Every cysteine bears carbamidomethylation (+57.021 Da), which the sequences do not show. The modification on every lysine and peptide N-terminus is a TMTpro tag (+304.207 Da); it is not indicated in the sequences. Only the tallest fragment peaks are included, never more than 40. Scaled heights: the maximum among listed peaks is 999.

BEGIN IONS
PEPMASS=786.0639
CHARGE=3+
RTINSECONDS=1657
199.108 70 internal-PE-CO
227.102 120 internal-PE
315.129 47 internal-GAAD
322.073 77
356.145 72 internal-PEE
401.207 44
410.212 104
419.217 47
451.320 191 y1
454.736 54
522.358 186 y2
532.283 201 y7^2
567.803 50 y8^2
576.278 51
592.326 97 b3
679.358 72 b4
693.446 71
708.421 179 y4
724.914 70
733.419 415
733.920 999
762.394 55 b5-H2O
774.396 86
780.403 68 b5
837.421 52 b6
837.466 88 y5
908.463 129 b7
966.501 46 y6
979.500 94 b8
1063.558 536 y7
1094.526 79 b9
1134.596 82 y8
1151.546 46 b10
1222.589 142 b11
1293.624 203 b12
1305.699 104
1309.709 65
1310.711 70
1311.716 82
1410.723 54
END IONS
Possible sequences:
1. SAESTGAADGAAPEEGEAK (prob. 99%)
Theoretical neutral mass: 2355.1687 Da
Mass error: +0.5 ppm
Cleavages seen: 15 of 18
Precursor neutral mass: 2355.170 Da
Peptide ends: one end was not made by the enzyme
Order not fixed by the main ion series: S1-E3, G16-E17

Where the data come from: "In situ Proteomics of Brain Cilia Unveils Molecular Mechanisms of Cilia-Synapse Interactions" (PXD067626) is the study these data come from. Material from Mus musculus was analysed. Experimental condition: extract: streptavidin-enriched biotinylated proteins; fraction: fraction 1. The digest was prepared with trypsin. The method of fragmentation was HCD.